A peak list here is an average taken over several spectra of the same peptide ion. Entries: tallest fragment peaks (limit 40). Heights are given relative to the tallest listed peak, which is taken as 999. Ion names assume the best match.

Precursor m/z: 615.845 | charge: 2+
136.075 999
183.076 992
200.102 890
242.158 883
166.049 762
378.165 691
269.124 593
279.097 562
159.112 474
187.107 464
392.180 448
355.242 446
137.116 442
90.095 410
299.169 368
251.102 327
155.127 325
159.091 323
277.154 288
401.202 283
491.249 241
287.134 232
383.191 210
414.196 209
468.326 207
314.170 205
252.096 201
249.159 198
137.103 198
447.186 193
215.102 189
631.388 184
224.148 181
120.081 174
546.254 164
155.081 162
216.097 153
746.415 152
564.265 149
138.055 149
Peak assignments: y1 +K(+8.01) at 155.127, y2 +S at 242.158, y3 +I at 355.242, y4 +L at 468.326, y5 +Y at 631.388, y6 +D at 746.415, b2 +AQ at 200.102, b3 +S at 287.134, y1-H2O at 137.116, y2-H2O at 224.148, b2-NH3 at 183.076, b3-H2O at 269.124, int(SV-CO) at 159.112, int(SV) at 187.107, int(VD) at 215.102, int(QS) at 216.097, int(YL-CO) at 249.159, int(DY-CO) at 251.102, int(YL) at 277.154, int(DY) at 279.097, int(VVD) at 314.170, int(VDY) at 378.165, int(DYL) at 392.180, int(SVVD) at 401.202, int(VDYL) at 491.249, Imm-Y at 136.075
Potential peptides:
- AQSVVDYLISK(+8.01) - very high
PTMs: a heavy SILAC label on K11; Bond coverage: 8 of 10; From protein: Outer membrane protein A (ompA, P0A910); Protein positions: 278-288; Taxon: Escherichia coli; Residues the ladder does not order: A1-Q2

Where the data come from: Species: Escherichia coli. The fragments were produced by HCD.